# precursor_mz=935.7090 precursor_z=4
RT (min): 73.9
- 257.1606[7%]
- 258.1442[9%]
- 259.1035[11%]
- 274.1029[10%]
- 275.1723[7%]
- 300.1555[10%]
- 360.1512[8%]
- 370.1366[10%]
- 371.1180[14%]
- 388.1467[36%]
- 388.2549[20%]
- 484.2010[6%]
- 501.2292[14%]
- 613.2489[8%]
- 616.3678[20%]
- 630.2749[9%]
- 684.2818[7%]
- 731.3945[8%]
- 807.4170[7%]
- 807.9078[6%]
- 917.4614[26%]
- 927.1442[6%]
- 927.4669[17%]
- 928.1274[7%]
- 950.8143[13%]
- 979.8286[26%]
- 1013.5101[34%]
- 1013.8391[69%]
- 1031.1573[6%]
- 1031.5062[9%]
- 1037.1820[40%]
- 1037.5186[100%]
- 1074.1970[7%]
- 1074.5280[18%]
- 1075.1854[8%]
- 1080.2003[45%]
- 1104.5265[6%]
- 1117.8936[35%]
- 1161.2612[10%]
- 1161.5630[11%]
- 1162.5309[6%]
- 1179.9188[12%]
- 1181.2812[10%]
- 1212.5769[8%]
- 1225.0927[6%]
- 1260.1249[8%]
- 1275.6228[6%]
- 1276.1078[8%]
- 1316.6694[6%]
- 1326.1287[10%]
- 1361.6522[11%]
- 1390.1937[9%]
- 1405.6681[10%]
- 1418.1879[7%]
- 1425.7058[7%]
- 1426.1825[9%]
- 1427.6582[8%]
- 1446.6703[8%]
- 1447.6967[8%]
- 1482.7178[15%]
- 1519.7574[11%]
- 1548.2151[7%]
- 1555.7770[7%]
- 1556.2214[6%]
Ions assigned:
275.1723  y2
388.2549  y3
616.3678  y5
731.3945  y6
807.4170  y13^2
917.4614  y15^2
1260.1249  y22^2
1316.6694  y23^2
1390.1937  y24^2
927.1442  y24^3
1425.7058  y25^2
950.8143  y25^3
979.8286  y26^3
1519.7574  y27^2
1013.5101  y27^3
1037.1820  y28^3
1080.2003  y29^3
1117.8936  y30^3
1179.9188  y32^3
259.1035  b3
388.1467  b4
501.2292  b5
630.2749  b6
257.1606  y2-H2O
258.1442  y2-NH3
370.1366  b4-H2O
371.1180  b4-NH3
484.2010  b5-NH3
613.2489  b6-NH3
684.2818  b7-NH3
360.1512  a4
274.1029  int. SGE
300.1555  int. GEL
1013.8391  y27^3 iso1
1037.5186  y28^3 iso1
Ranking:
- NSGELEATSAFLASGQRADGYPIWSRQDDIDLQK with an M+1 precursor - 0.90
Mods: none
Protein match: Telomeric repeat-binding factor 2-interacting protein 1 (TERF2IP, Q9NYB0)
Location: 339-372
Residues the ladder does not order: N1-S2, A13-D19, G20-Y21, P22-D28, I30-D31, Q33-K34

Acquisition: Source organism: Homo sapiens. Recorded for this sample: strain: U2OS; treatment: hydroxyurea; time: 24 h; extract: His10-SUMO-2 conjugate purification (denaturing). Digestion enzyme: trypsin. Fragmentation method: HCD.